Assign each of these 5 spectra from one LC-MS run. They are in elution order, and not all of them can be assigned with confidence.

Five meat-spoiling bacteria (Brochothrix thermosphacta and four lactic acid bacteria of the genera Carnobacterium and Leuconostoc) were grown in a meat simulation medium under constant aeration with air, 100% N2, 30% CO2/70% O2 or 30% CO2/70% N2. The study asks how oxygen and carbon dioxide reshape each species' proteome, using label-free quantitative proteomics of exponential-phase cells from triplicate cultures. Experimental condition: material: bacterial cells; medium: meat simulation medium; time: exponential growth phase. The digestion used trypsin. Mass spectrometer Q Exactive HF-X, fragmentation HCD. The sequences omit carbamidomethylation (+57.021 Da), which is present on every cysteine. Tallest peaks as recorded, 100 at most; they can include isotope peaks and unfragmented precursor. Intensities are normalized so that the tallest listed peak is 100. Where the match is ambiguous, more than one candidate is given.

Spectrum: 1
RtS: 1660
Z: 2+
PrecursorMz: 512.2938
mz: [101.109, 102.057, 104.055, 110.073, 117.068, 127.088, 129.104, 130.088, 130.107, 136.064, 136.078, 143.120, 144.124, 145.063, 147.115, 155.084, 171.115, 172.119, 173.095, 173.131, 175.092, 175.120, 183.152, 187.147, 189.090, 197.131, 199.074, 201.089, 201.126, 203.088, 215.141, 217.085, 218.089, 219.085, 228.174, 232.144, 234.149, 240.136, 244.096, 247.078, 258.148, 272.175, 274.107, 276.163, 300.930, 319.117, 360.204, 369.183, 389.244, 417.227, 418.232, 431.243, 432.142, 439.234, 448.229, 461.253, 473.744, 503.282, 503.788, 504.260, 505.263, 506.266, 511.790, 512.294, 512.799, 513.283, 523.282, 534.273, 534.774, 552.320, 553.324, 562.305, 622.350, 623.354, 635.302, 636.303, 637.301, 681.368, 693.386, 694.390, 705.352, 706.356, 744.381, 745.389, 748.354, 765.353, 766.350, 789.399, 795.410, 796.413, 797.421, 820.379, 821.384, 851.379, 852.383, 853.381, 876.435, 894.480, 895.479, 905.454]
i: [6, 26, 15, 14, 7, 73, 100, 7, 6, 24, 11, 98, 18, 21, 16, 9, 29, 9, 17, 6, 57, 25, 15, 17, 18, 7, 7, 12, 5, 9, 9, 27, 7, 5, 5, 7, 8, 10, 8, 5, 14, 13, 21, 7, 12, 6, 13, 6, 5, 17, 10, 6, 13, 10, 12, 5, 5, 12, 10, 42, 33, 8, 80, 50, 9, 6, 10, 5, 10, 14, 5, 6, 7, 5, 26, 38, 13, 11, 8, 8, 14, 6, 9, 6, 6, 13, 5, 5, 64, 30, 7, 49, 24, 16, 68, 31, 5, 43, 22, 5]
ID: KVNELYTR at M+1
Reliability: 90%
Matched peaks:
a1	101.109
E immonium	102.057
Y immonium	136.078
y1	175.120
b2	228.174
y2	276.163
y3	439.234
parent-NH3²⁺	503.282
parent-NH3²⁺+i	503.788
parent²⁺	511.790
parent²⁺+i	512.294
parent²⁺+2i	512.799
y4	552.320
y4+i	553.324
y5	681.368
y6	795.410
y6+i	796.413
y6+2i	797.421
y7	894.480
y7+i	895.479

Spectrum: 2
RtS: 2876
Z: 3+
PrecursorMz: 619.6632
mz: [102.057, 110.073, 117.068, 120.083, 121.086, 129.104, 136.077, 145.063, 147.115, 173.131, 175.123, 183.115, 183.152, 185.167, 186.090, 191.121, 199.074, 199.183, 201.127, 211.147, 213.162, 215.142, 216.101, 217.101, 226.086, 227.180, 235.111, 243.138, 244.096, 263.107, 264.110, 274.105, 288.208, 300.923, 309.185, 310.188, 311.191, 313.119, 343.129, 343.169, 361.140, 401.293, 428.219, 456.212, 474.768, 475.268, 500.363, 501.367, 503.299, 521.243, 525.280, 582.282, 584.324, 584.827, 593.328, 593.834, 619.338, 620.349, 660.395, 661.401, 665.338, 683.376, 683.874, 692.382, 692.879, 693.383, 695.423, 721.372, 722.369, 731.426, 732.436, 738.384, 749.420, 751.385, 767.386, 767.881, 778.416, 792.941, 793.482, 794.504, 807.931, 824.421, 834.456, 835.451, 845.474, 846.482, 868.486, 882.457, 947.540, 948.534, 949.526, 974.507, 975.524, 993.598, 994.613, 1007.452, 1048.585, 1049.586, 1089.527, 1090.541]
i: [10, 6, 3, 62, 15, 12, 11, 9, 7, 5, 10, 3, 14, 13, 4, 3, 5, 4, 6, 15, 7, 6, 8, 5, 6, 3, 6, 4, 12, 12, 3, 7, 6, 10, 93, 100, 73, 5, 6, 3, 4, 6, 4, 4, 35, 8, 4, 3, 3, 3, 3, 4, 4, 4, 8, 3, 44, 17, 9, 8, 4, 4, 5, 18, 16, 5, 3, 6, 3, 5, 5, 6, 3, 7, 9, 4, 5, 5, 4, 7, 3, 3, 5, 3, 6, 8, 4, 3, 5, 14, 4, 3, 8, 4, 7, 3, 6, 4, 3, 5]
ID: SGESIPTHTLIW[Dioxidation]TAGVR
Reliability: 40%
Matched peaks:
E immonium	102.057
H immonium	110.073
a2	117.068
b2	145.063
y1	175.123
b3	274.105
b4-H2O	343.129
b4	361.140
b5-H2O	456.212
y5	503.299
y10-H2O²⁺	584.324
y10-H2O²⁺+i	584.827
y10²⁺	593.328
y10²⁺+i	593.834
y12-H2O²⁺	683.376
y12-NH3²⁺	683.874
y12²⁺	692.382
y12²⁺+i	692.879
y12²⁺+2i	693.383
y6	721.372
y6+i	722.369
y7	834.456
y8	947.540
y9	1048.585
y9+i	1049.586

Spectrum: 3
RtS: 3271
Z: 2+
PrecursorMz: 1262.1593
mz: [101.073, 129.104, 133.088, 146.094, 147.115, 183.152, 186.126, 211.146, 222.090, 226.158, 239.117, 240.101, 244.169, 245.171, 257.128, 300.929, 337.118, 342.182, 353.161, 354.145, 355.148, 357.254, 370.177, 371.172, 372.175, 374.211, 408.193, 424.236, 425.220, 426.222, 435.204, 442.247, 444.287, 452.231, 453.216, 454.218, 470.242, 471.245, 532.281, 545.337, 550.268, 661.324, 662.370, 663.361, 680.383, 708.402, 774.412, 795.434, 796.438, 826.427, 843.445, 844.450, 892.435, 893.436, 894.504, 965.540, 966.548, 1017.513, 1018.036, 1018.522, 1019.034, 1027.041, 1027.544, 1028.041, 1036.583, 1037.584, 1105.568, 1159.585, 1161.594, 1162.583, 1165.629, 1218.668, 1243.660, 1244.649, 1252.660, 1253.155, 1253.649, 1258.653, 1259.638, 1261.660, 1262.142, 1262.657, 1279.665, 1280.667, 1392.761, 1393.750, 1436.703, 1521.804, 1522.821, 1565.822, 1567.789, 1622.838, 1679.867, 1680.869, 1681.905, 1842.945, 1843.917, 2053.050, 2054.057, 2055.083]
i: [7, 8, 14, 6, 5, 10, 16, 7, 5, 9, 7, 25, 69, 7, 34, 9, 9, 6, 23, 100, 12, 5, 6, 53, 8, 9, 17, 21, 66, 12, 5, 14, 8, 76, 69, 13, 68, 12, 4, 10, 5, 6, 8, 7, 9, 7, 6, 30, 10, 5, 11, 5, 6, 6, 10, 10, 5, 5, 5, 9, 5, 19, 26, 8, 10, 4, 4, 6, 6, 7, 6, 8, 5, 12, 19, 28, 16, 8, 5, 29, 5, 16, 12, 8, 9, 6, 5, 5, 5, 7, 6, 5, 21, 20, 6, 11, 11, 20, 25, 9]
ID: QQNVPIYGTELNEAAVSYTSIPK at M+1
Reliability: 99%
Matched peaks:
a1	101.073
y1-H2O	129.104
y1	147.115
internal-PI-CO	183.152
internal-PI	211.146
y2-H2O	226.158
b2-H2O	239.117
b2-NH3	240.101
y2	244.169
y2+i	245.171
b2	257.128
internal-QNV	342.182
b3-H2O	353.161
b3-NH3	354.145
b3-NH3+i	355.148
y3	357.254
b3	371.172
b3+i	372.175
internal-PIY	374.211
a4	442.247
y4	444.287
b4-H2O	452.231
b4-NH3	453.216
b4-NH3+i	454.218
b4	470.242
b4+i	471.245
internal-PIYGT	532.281
y5	545.337
b5-NH3	550.268
internal-PIYGTE	661.324
b6-H2O	662.370
b6-NH3	663.361
b6	680.383
y6	708.402
y7	795.434
y7+i	796.438
b7-NH3	826.427
b7	843.445
b7+i	844.450
y8	894.504
y9	965.540
y9+i	966.548
y19-H2O²⁺	1018.036
y19-NH3²⁺	1018.522
y19²⁺	1027.041
y19²⁺+i	1027.544
y19²⁺+2i	1028.041
y10	1036.583
y10+i	1037.584
y11	1165.629
b11	1243.660
parent-H2O²⁺	1252.660
parent-H2O²⁺+i	1253.155
parent-H2O²⁺+2i	1253.649
parent²⁺	1261.660
y12	1279.665
y12+i	1280.667
y13	1392.761
y14	1521.804
y15	1622.838
y16	1679.867
y16+i	1680.869
y17	1842.945
y19	2053.050
y19+i	2054.057

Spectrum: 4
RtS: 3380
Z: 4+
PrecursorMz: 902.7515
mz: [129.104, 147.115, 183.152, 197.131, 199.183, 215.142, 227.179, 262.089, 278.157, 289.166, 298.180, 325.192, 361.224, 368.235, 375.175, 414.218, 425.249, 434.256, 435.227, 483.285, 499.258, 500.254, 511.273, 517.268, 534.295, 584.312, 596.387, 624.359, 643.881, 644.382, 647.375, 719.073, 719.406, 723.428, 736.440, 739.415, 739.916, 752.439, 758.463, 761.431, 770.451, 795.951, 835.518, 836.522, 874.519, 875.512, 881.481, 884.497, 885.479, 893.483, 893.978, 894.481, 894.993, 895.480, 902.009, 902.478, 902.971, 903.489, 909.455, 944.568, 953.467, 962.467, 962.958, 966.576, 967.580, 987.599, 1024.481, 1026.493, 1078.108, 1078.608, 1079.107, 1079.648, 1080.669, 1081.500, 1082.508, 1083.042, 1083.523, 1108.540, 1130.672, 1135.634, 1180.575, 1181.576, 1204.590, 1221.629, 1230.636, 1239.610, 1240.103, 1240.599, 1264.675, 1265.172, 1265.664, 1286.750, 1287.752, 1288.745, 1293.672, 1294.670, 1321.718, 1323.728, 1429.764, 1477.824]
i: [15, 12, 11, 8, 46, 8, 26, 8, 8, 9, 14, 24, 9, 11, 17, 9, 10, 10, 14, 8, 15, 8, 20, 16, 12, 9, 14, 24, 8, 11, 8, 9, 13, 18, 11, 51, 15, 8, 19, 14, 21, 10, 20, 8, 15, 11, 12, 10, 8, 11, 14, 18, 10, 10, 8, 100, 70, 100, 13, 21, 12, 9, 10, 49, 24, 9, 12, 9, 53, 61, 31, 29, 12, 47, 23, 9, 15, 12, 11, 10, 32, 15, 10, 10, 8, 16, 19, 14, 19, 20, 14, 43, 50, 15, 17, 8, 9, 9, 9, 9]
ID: KPATVVSSPVLNGSN[Deamidated]PAAKPGPNVSSSNIVTELFVK at M+1
Reliability: 55%
Other possibilities: KPATVVSSPVLN[Deamidated]GSNPAAKPGPNVSSSNIVTELFVK at M+1 (35%)
Matched peaks, assuming the first:
y1-H2O	129.104
y1	147.115
y3²⁺	197.131
internal-PAAK	368.235
b9-H2O²⁺	425.249
b9²⁺	434.256
b6	596.387
y21³⁺	719.073
y21³⁺+i	719.406
y6	736.440
b8-H2O	752.439
b8	770.451
y7	835.518
y7+i	836.522
y17-H2O²⁺	885.479
y17²⁺	894.481
b10	966.576
b10+i	967.580
y21²⁺	1078.108
y21²⁺+i	1078.608
y21²⁺+2i	1079.107
b11	1079.648
y22²⁺	1135.634
y25²⁺	1264.675
y25²⁺+i	1265.172
y25²⁺+2i	1265.664
y12	1323.728
b31-H2O²⁺	1477.824

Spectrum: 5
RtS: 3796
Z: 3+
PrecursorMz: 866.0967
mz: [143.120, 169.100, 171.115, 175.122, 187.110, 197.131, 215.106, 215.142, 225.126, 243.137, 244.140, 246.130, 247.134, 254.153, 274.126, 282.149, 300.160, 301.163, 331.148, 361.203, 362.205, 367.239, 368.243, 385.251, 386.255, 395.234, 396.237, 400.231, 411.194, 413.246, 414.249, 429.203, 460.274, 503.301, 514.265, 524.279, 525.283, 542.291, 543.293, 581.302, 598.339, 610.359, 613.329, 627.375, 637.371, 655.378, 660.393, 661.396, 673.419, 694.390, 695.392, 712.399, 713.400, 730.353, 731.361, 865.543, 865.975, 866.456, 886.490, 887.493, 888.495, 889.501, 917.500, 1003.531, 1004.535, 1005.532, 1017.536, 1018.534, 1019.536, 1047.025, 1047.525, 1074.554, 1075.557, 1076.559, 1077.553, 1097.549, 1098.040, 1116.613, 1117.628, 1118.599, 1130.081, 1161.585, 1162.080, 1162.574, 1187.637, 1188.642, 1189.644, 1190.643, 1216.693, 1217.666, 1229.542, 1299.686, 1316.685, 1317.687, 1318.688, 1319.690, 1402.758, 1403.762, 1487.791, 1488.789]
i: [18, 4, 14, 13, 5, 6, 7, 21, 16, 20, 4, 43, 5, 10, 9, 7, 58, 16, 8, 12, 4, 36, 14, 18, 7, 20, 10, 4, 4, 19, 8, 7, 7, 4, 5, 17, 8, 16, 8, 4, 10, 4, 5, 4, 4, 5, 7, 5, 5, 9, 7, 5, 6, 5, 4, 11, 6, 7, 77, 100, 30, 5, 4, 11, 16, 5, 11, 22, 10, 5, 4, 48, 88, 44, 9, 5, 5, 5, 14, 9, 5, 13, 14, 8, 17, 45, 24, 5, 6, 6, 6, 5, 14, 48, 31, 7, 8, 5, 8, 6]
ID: CIGATGIISVASHVLGNEM[Oxidation]AEMYR at M+1
Reliability: 20%
Other possibilities: CIGATGIISVASHVLGNEMAEM[Oxidation]YR at M+1 (10%)
These differ only in where the modification sits.
Matched peaks, assuming the first:
y1	175.122
a2	246.130
a2+i	247.134
b2	274.126
b3	331.148
y19²⁺	1047.025
y19²⁺+i	1047.525
y20²⁺	1097.549
y22²⁺	1161.585
y22²⁺+i	1162.080
y22²⁺+2i	1162.574
y10	1229.542